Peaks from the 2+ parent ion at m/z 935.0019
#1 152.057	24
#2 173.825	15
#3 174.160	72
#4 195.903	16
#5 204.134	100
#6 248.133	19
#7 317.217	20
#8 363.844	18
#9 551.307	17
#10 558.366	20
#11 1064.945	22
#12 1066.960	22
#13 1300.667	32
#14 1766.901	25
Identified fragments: 204.134 y2 +GK, 317.217 y3 +I, 558.366 y5 +QI, 1300.667 y11
Top candidate: LPSTGIEQENIEQIIGK (0.90)
Mods: none
Molecular formula: C81H137N21O29
Theoretical neutral mass: 1867.9891 Da
Cleavages seen: 4 of 16
Order not shown by the fragments: L1-I6, E7-E12, Q13-I14, G16-K17

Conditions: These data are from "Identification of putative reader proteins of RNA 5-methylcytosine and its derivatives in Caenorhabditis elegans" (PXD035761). Taxonomy: Caenorhabditis elegans. Protein digestion was performed with trypsin. Note that the instrument was Q Exactive. Where isotope peaks gave a fragment's charge, it was converted to its singly charged m/z.